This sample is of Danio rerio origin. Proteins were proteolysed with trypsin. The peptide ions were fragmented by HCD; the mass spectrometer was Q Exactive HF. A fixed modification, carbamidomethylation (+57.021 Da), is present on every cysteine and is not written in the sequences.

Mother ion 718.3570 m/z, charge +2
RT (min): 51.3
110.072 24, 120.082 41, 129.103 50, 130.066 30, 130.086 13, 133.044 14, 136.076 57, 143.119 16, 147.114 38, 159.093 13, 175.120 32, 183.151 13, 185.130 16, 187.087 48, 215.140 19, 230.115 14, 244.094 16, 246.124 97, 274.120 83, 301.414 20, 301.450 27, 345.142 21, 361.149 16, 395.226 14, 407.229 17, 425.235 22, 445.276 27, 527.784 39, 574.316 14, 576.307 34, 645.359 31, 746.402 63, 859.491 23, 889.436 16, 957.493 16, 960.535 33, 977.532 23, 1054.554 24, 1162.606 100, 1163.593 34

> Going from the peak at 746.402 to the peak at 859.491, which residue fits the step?
Spacing 113.089 -> leucine or isoleucine (L/I), residue mass 113.084.

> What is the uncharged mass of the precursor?
First m/z − 1.00728, then × 2: 1434.699 Da.

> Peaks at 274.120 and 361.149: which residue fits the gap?
Peak-to-peak difference 87.029; matches serine (S), residue mass 87.032.

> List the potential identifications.
SWSDTITAEGLQK
Chance of being right: 0.99

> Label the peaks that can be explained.
y11 (1162.61); a2 (246.12); b2 (274.12); y7 (746.40); y1-H2O (129.10); y1 (147.11); y9 (960.54); y6 (645.36); y4 (445.28); y8 (859.49); int. TI (215.14); b3 (361.15); y5 (574.32); imm(W) (159.09); y1-NH3 (130.09)

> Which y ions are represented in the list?
y1, y4, y5, y6, y7, y8, y9 and y11.